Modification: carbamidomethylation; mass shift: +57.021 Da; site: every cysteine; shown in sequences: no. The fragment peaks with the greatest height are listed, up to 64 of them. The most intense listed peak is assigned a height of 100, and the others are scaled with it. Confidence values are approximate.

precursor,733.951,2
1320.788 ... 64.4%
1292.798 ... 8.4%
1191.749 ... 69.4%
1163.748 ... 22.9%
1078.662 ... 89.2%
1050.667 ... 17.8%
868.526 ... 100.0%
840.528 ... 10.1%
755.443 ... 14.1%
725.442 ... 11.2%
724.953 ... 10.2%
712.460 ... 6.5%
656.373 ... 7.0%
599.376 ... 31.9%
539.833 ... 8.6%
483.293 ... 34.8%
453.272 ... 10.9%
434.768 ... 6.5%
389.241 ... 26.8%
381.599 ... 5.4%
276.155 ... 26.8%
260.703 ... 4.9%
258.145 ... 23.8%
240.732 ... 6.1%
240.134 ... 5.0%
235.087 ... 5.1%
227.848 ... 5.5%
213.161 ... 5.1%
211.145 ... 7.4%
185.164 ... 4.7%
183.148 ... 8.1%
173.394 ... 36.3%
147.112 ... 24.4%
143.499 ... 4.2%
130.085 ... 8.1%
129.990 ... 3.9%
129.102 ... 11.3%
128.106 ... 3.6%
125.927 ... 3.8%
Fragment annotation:
* 147.112 = y1 +K
* 276.155 = y2 +E
* 389.241 = y3 +L
* 599.376 = y5 +PL
* 712.460 = y6 +L
* 656.373 = b6
* 755.443 = b7 +V
* 868.526 = b8 +L
* 434.768 = b8^2+
* 483.293 = b9^2+ +P
* 1078.662 = b10 +L
* 539.833 = b10^2+
* 1191.749 = b11 +L
* 1320.788 = b12 +E
* 129.102 = y1-H2O
* 130.085 = y1-NH3
* 258.145 = y2-H2O
* 840.528 = a8
* 1050.667 = a10
* 1163.748 = a11
* 1292.798 = a12
* 724.953 = precursor-H2O^2+
* 725.442 = precursor-NH3^2+
* 183.148 = internal LP-CO
* 185.164 = internal VL-CO
* 211.145 = internal LP
* 213.161 = internal VL
* 453.272 = internal PLLE
Call: ISAIRDVLPLLEK, probability 0.99
Chemical formula: C67H119N17O19
Intensity explained: 89%
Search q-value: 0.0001
Protein: Chaperonin GroEL (groL2, A0A0D8FWT3)
Species: Ferrimicrobium acidiphilum
Neutral mass: 1465.887 Da

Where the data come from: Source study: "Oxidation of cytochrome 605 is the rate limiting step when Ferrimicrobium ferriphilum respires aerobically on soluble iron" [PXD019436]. Sample source (organism): Ferrimicrobium acidiphilum DSM 19497. Sample conditions: run type: fraction series; strain: DSM 19497; material: cells; fraction: basic reverse phase fraction 04. The proteins were cleaved with trypsin. Setup: Orbitrap Fusion, HCD.